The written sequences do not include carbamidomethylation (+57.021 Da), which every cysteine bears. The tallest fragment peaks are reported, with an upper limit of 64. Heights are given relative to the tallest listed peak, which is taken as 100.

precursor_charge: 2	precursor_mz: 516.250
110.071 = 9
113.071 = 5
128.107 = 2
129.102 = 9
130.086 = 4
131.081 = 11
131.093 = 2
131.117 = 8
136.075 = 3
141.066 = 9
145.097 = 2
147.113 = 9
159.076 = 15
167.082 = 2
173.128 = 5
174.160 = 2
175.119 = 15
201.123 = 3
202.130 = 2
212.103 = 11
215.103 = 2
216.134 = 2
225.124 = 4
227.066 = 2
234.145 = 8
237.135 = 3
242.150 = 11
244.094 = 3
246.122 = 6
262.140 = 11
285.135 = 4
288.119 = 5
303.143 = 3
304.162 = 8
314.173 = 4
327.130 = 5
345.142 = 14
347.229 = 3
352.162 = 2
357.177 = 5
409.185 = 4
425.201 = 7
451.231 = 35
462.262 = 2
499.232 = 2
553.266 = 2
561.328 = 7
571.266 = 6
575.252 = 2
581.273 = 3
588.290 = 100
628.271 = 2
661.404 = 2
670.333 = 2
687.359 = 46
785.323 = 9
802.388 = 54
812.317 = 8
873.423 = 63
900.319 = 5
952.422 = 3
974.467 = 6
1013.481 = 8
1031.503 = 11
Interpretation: GTSHTPFER
Confidence: 0.95
PTMs: none
Molecular formula: C44H66N14O15
Intensity explained: 28%
Bond coverage: 5 of 8
Protein's organism: Homo sapiens
Observed mass: 1030.485 Da
Peaks accounted for:
110.071 = 9 <imm H>
113.071 = 5 <?>
128.107 = 2 <?>
129.102 = 9 <?>
130.086 = 4 <?>
131.081 = 11 <a2+>
131.093 = 2 <?>
131.117 = 8 <?>
136.075 = 3 <?>
141.066 = 9 <b2-H2O+>
145.097 = 2 <?>
147.113 = 9 <?>
159.076 = 15 <b2+>
167.082 = 2 <?>
173.128 = 5 <?>
174.160 = 2 <?>
175.119 = 15 <y1+>
201.123 = 3 <?>
202.130 = 2 <?>
212.103 = 11 <?>
215.103 = 2 <?>
216.134 = 2 <?>
225.124 = 4 <?>
227.066 = 2 <?>
234.145 = 8 <?>
237.135 = 3 <?>
242.150 = 11 <?>
244.094 = 3 <?>
246.122 = 6 <?>
262.140 = 11 <?>
285.135 = 4 <?>
288.119 = 5 <?>
303.143 = 3 <?>
304.162 = 8 <y2+>
314.173 = 4 <?>
327.130 = 5 <?>
345.142 = 14 <?>
347.229 = 3 <?>
352.162 = 2 <?>
357.177 = 5 <?>
409.185 = 4 <?>
425.201 = 7 <?>
451.231 = 35 <y3+>
462.262 = 2 <?>
499.232 = 2 <?>
553.266 = 2 <?>
561.328 = 7 <?>
571.266 = 6 <?>
575.252 = 2 <?>
581.273 = 3 <b6+>
588.290 = 100 <?>
628.271 = 2 <?>
661.404 = 2 <?>
670.333 = 2 <?>
687.359 = 46 <?>
785.323 = 9 <?>
802.388 = 54 <?>
812.317 = 8 <?>
873.423 = 63 <y7+>
900.319 = 5 <?>
952.422 = 3 <?>
974.467 = 6 <y8+>
1013.481 = 8 <?>
1031.503 = 11 <?>

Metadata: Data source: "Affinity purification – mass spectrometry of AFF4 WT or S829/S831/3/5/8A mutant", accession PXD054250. Organism: Homo sapiens. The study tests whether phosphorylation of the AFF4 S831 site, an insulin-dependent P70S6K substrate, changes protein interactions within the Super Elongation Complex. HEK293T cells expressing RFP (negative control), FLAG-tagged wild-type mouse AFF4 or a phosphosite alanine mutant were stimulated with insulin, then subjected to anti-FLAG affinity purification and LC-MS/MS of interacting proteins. The peptides result from digestion with trypsin. Recorded on Orbitrap Fusion Lumos. Processing: isotope clusters collapsed and converted to charge 1; other peaks left as measured.